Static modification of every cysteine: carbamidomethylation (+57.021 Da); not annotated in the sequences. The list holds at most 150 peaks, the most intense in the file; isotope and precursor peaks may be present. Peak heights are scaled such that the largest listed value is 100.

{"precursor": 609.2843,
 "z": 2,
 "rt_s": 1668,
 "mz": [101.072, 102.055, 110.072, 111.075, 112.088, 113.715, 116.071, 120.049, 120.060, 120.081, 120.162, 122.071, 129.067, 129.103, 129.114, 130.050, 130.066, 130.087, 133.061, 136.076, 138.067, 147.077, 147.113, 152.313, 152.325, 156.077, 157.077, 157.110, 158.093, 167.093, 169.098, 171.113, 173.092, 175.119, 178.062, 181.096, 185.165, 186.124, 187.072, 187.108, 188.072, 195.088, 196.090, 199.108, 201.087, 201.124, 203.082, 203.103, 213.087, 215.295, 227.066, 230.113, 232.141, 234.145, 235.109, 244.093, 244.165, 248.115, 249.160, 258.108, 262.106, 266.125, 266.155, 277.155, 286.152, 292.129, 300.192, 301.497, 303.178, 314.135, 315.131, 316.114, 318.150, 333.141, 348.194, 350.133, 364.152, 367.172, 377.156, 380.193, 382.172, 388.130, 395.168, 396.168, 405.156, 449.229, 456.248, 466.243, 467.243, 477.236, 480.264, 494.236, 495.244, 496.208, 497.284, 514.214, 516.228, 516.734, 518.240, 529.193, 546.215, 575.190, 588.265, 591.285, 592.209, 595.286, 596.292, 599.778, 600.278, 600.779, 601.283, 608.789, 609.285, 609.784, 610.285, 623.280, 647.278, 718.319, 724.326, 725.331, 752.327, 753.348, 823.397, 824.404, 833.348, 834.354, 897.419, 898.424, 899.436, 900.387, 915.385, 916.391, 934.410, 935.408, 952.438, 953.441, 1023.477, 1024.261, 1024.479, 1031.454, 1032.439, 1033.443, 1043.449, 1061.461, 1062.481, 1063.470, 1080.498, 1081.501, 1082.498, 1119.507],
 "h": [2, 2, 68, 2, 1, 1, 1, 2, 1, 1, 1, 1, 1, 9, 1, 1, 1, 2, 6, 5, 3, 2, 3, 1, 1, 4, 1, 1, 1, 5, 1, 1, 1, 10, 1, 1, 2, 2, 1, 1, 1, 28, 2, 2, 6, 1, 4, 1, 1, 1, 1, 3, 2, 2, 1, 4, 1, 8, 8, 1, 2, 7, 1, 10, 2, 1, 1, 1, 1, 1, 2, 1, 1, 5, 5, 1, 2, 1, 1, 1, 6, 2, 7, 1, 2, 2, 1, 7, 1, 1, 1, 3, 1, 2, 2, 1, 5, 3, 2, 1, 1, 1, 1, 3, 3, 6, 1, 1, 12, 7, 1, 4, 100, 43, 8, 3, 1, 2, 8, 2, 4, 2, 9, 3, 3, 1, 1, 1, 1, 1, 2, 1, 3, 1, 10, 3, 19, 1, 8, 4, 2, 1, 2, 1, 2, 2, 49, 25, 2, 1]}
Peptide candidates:
1. HGAEVEEYQR - 90%
Modifications: none
Monoisotopic mass: 1216.5473 Da
Error: +5.6 ppm
Backbone bonds with an ion: 9 of 9
Neutral mass: 1216.554 Da
Fragment matches:
y1 175.119
y2 303.178
y3 466.243
y4 595.286
y5 724.326
y6 823.397
y7 952.438
y8 1023.477
y9 1080.498
b2 195.088
b3 266.125
b4 395.168
b5 494.236
b6 623.280
b7 752.327
b8 915.385
b9 1043.449
y1-H2O 157.110
y1-NH3 158.093
y2-NH3 286.152
y9-H2O 1062.481
y9-NH3 1063.470
b3-H2O 248.115
b4-H2O 377.156
a2 167.093
a4 367.172
parent-H2O++ 600.278
parent++ 609.285
int GA 129.067
int AE-CO 173.092
int AE 201.087
int GAE 258.108
int YQ 292.129
imm. Q 101.072
imm. E 102.055
imm. H 110.072
imm. R-NH3 112.088
imm. R 129.114
imm. Y 136.076
imm. H isotope 111.075
b2 isotope 196.090
b4 isotope 396.168
y3 isotope 467.243
y4 isotope 596.292
parent-H2O++ isotope 600.779
parent-H2O++ 2nd isotope 601.283
parent++ isotope 609.784
parent++ 2nd isotope 610.285
y5 isotope 725.331
y6 isotope 824.404
b8 isotope 916.391
y7 isotope 953.441
y8 isotope 1024.479
y9 isotope 1081.501
y9 2nd isotope 1082.498

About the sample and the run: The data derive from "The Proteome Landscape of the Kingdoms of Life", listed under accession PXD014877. The sample: organism: Gallus gallus; fraction: high-pH fraction 7. Enzyme used for proteolysis: trypsin. Instrument: Q Exactive (fragmentation by HCD).